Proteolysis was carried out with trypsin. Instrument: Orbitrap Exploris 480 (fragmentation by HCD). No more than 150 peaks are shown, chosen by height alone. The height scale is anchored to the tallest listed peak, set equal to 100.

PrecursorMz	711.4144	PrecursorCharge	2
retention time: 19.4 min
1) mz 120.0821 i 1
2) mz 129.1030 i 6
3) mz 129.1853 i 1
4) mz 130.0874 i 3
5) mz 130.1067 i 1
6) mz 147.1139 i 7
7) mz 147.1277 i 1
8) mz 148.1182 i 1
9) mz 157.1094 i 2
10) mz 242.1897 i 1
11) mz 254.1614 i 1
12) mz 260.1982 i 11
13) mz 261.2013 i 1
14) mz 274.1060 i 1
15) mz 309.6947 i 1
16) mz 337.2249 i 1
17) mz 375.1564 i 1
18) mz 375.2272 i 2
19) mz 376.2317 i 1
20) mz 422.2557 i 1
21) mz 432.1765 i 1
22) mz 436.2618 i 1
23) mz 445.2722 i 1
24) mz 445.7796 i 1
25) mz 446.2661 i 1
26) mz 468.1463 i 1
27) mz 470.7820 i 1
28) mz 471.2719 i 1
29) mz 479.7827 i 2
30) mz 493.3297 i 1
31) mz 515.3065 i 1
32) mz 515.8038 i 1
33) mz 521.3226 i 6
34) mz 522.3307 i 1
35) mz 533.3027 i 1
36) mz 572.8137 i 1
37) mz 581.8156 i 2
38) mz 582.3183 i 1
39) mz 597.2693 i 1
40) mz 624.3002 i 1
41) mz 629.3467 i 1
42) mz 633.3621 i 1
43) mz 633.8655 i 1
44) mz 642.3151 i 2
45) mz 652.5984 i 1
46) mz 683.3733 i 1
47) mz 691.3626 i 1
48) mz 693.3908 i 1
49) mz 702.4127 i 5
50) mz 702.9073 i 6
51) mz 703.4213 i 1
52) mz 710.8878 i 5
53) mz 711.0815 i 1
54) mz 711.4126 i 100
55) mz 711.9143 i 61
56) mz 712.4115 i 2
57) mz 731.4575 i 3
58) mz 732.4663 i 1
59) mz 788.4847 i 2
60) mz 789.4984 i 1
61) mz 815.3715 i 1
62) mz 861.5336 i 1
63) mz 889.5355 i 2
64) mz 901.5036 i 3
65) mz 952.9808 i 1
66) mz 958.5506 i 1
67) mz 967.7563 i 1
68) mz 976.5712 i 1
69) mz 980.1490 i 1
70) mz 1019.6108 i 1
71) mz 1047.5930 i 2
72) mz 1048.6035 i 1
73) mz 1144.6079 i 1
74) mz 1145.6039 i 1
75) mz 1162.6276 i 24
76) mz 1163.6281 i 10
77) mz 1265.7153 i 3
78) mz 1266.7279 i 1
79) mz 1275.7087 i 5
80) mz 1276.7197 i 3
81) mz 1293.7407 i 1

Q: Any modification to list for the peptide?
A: None to report.

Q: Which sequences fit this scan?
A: {"RPPAVPIGTSADLK": 0.99}

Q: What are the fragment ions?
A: y1-H2O 129.1030, y1-NH3 130.0874, y1-H2O+i 130.1067, y1 147.1139, y1+i 148.1182, y2-H2O 242.1897, b2 254.1614, y2 260.1982, y2+i 261.2013, SAD internal 274.1060, y3 375.2272, y3+i 376.2317, b4 422.2557, b9-H2O^2 436.2618, b9^2 445.2722, y4 446.2661, b10-H2O^2 479.7827, a5 493.3297, b11-H2O^2 515.3065, b11-H2O^2+i 515.8038, b5 521.3226, b5+i 522.3307, y5 533.3027, b12-H2O^2 572.8137, b12^2 581.8156, b12^2+i 582.3183, b13-H2O^2 629.3467, y13^2 633.3621, y13^2+i 633.8655, y7 691.3626, precursor-H2O^2 702.4127, precursor-NH3^2 702.9073, precursor^2 711.4126, precursor^2+i 711.9143, precursor^2+2i 712.4115, b7 731.4575, b7+i 732.4663, b8 788.4847, a9 861.5336, b9 889.5355, y9 901.5036, b10-H2O 958.5506, b10 976.5712, a11 1019.6108, b11 1047.5930, b11+i 1048.6035, b12-H2O 1144.6079, b12-NH3 1145.6039, b12 1162.6276, b12+i 1163.6281, y13 1265.7153, y13+i 1266.7279, b13 1275.7087, b13+i 1276.7197

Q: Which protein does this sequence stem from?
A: 2-alkenal reductase (C3Y92_06095, A0A4P6HJ17, Solidesulfovibrio carbinolicus), residues 160 to 173.

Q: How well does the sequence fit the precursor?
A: Theoretical m/z = 711.4092, thus error = +7.3 ppm.

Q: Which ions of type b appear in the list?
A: b2, b4, b5, b7, b8, b9, b10, b11, b12 and b13.

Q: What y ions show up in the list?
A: y1, y2, y3, y4, y5, y7, y9 and y13.